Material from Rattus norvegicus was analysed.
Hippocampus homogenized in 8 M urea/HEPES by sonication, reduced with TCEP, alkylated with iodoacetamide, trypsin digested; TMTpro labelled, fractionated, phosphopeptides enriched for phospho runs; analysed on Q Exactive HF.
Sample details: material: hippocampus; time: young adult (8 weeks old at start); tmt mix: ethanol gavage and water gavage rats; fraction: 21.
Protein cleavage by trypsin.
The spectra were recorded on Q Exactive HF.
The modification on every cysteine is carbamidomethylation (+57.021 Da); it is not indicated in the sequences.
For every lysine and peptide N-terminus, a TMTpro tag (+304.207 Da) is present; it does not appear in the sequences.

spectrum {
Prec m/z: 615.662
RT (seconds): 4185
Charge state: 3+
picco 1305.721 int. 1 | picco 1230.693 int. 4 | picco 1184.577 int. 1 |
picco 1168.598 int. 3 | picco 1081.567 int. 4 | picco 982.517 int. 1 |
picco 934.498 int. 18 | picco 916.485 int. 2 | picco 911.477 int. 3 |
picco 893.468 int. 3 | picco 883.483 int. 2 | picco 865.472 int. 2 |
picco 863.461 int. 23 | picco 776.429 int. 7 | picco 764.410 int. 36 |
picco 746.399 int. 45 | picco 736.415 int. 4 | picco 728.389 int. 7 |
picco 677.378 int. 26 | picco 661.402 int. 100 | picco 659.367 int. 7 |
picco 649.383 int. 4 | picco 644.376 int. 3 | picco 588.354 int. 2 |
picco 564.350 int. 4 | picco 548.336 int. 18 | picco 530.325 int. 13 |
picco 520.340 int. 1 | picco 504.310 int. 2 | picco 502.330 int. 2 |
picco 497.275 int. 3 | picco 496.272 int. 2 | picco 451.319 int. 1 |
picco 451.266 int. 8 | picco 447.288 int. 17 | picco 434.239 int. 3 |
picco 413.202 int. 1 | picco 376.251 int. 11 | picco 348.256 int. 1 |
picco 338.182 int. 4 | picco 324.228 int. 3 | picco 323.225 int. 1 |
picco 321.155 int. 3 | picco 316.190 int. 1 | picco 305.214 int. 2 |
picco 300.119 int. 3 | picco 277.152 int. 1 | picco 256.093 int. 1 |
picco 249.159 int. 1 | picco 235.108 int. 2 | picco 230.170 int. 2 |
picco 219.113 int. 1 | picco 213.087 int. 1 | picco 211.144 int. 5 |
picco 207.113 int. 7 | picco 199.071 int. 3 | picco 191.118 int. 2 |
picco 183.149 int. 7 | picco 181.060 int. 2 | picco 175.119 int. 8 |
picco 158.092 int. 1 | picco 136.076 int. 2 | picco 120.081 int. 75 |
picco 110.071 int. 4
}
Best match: AATESFASDPILYR
Certainty: very high
Explained intensity: 93%
Bonds covered: 13 of 13
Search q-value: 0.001
Stretches of unproven order: none
Peak labels: immonium F (120.08) | immonium Y (136.08) | y1-NH3 (158.09) | y1 (175.12) | internal PI-CO (183.15) | internal FA-CO (191.12) | internal SF-CO (207.11) | internal PI (211.14) | internal DP (213.09) | internal FA (219.11) | internal SF (235.11) | internal LY-CO (249.16) | internal LY (277.15) | internal SDP (300.12) | cleaved tag (305.21) | y2-NH3 (321.16) | internal PIL (324.23) | y2 (338.18) | a1 (348.26) | b1 (376.25) | internal SDPI (413.20) | y3-NH3 (434.24) | b2 (447.29) | y3 (451.27) | a3 (520.34) | b3-H2O (530.33) | b3 (548.34) | y4 (564.35) | y5-NH3 (644.38) | a4 (649.38) | b4-H2O (659.37) | y5 (661.40) | b4 (677.38) | a5 (736.42) | b5-H2O (746.40) | b5 (764.41) | y6 (776.43) | y7 (863.46) | a6 (883.48) | b6-H2O (893.47) | b6 (911.48) | y8-H2O (916.49) | y8 (934.50) | b7 (982.52) | y9 (1081.57) | y10 (1168.60) | b9 (1184.58)